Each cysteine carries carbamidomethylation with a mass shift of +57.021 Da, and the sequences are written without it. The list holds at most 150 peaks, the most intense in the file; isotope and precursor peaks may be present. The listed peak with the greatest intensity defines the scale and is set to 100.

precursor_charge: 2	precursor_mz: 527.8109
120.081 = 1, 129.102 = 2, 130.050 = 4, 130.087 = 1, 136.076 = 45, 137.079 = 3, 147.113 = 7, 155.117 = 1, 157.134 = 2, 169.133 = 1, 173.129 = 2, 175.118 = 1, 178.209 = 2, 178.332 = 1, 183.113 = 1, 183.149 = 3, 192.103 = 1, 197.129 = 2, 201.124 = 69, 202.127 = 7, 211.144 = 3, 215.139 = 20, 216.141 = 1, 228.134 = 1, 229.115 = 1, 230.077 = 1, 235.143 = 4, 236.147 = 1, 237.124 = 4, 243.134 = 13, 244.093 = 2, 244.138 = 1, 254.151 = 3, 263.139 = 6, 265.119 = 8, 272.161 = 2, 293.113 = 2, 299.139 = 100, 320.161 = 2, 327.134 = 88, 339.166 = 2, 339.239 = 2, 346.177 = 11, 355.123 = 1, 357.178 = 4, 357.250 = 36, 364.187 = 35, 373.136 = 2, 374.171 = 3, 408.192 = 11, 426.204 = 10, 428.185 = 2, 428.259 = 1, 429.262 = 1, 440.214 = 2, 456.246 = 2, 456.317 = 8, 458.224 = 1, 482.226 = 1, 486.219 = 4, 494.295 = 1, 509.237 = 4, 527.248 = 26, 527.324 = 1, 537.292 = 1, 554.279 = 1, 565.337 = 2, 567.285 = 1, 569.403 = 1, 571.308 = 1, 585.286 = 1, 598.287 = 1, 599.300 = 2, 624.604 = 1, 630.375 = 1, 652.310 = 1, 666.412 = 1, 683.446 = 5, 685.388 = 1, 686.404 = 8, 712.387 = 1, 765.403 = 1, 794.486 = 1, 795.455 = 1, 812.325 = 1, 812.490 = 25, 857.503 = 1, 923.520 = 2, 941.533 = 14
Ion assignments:
* 357.25 = y3
* 812.49 = y7
* 215.14 = a2
* 941.53 = y8
* 243.13 = b2
* 456.32 = y4
* 147.11 = y1
* 683.45 = y6
* 357.18 = int(ENI)
* 486.22 = b4
* 339.24 = y3-H2O
* 129.10 = y1-H2O
* 339.17 = int(ENI-H2O)
* 599.30 = b5
* 923.52 = y8-H2O
* 456.25 = int(ENIV)
* 373.14 = int(EEN)
* 216.14 = a2 M+1
* 130.09 = y1-NH3
* 355.12 = int(EEN-H2O)
* 795.46 = y7-NH3
* 569.40 = y5
* 244.14 = b2 M+1
* 571.31 = a5
* 794.49 = y7-H2O
* 458.22 = a4
* 666.41 = y6-NH3
Proposed peptides:
#1 LEENIVPIK: very strong
PTMs: none
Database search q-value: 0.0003
Protein: Uncharacterized protein LOC113492127 isoform X1 (LOC113492127, A0A7E5VAF0)
Species: Trichoplusia ni

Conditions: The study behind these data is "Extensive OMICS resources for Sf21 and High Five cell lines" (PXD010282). The study's record names Spodoptera frugiperda and Trichoplusia ni. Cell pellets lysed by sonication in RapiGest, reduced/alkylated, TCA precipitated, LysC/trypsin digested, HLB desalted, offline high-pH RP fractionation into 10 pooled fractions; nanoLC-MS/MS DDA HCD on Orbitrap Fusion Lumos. Experimental condition: strain: High Five; material: cells; extract: tryptic peptides, high pH reversed-phase prefractionated; method: MaxQuant Andromeda peak list, HCD FTMS. The proteins underwent trypsin digestion. Note that fragments of known charge are reported as if singly charged.